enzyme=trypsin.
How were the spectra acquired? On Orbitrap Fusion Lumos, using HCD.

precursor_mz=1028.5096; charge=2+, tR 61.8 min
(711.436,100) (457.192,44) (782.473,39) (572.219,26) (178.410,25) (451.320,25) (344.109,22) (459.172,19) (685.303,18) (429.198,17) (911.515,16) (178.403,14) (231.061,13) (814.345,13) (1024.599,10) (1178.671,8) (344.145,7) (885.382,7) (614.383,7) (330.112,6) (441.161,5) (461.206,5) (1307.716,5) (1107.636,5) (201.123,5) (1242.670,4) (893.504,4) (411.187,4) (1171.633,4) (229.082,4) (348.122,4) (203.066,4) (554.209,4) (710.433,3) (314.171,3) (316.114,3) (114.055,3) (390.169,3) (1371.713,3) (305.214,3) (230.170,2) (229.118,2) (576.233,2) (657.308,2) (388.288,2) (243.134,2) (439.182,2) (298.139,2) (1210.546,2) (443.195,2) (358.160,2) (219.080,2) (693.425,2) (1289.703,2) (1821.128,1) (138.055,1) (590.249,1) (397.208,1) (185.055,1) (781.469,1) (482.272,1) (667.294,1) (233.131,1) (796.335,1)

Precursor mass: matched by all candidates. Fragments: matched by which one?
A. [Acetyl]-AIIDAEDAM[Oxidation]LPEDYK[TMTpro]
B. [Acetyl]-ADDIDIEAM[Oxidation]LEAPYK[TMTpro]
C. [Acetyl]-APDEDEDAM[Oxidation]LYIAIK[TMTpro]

B

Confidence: 0.99
Assigned peaks:
| m/z | ion |
|---|---|
| 711.436 | y3 |
| 457.192 | b4 |
| 782.473 | y4 |
| 572.219 | b5 |
| 451.320 | y1 |
| 344.109 | b3 |
| 459.172 | int. DDID |
| 685.303 | b6 |
| 429.198 | a4 |
| 911.515 | y5 |
| 231.061 | int. DD |
| 814.345 | b7 |
| 1024.599 | y6 |
| 1178.671 | y8-CH4SO |
| 344.145 | int. DDI |
| 885.382 | b8 |
| 614.383 | y2 |
| 330.112 | int. EAM[Oxidation]-H2O |
| 461.206 | int. IEAM[Oxidation] |
| 1307.716 | y9-CH4SO |
| 1107.636 | y7-CH4SO |
| 201.123 | int. DI-CO |
| 1242.670 | y8 |
| 893.504 | y5-H2O |
| 1171.633 | y7 |
| 229.082 | b2 |
| 348.122 | int. EAM[Oxidation] |
| 203.066 | int. DD-CO |
| 554.209 | b5-H2O |
| 314.171 | int. IEA |
| 316.114 | a3 |
| 114.055 | b1 |
| 390.169 | int. M[Oxidation]LE |
| 1371.713 | y9 |
| 305.214 | whole tag |
| 229.118 | int. DI |
| 657.308 | a6 |
| 243.134 | int. IE |
| 439.182 | b4-H2O |
| 298.139 | int. EAP |
| 1210.546 | b11-CH4SO |
| 358.160 | int. DIE |
| 219.080 | int. AM[Oxidation] |
| 693.425 | y3-H2O |
| 667.294 | b6-H2O |
| 796.335 | b7-H2O |